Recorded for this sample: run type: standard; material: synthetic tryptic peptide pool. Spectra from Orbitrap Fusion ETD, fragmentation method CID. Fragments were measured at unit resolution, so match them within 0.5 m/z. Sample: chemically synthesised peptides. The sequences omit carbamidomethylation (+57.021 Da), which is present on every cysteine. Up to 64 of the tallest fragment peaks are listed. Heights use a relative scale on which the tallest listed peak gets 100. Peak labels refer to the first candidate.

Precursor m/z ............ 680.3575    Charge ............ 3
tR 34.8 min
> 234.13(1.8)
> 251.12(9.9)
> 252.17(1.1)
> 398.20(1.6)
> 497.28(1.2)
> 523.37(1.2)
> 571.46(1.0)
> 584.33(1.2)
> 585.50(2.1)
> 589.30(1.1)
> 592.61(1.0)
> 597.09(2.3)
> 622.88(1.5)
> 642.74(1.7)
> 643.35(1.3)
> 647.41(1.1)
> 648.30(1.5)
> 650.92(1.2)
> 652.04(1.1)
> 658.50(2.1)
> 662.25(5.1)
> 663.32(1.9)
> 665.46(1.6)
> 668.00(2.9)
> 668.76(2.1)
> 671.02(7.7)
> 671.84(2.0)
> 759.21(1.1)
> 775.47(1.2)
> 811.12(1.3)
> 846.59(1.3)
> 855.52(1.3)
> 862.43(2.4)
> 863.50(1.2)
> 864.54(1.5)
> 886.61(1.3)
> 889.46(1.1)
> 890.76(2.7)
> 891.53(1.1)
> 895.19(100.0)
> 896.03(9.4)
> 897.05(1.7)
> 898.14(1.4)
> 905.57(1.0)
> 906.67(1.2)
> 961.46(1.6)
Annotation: 895.19 [y17^2+]; 251.12 [b2]; 890.76 [b17^2+]; 597.09 [y17^3+]; 658.50 [y6-H2O]
Top hit: LHPAGATIHFSCAPGYVLK [0.90]
Calculated mass: 2038.0459 Da
Explained intensity: 60%
Bonds covered: 2 of 18
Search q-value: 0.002
Cleavage: one end was not made by the enzyme